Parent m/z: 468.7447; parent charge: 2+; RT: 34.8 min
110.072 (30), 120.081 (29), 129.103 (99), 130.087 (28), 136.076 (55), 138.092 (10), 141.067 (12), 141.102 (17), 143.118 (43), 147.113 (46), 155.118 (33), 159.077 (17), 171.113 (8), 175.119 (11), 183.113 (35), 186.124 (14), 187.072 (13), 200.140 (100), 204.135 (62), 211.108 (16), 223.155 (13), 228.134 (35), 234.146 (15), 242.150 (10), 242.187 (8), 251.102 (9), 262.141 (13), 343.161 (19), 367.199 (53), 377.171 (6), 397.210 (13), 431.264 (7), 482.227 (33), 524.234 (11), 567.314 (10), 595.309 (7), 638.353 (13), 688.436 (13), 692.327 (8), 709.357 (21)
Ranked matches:
1. NLNIDYGK - 0.99
Elemental formula: C41H65N11O14 | Error: +3.8 ppm | Intensity explained: 60% | Bonds covered: 6 of 7 | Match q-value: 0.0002 | Measured neutral mass: 935.475 Da
Assigned peaks: 129.103 y1-H2O, 130.087 y1-NH3, 136.076 immonium Y, 147.113 y1, 186.124 y2-H2O, 200.140 a2, 204.135 y2, 211.108 b2-NH3, 228.134 b2, 343.161 int(NID), 367.199 y3, 482.227 y4, 595.309 y5, 692.327 y6-NH3, 709.357 y6

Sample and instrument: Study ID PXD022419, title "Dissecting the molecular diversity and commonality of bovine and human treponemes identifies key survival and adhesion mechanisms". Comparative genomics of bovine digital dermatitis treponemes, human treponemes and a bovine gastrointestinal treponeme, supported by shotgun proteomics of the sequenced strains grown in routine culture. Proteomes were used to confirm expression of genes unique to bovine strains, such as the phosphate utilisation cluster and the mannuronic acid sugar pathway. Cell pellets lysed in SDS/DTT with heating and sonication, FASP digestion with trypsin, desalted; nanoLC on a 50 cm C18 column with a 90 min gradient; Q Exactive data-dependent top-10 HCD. Conditions of this sample: material: cell pellet. Enzymatic digestion was performed using trypsin. Note that the instrument was Q Exactive.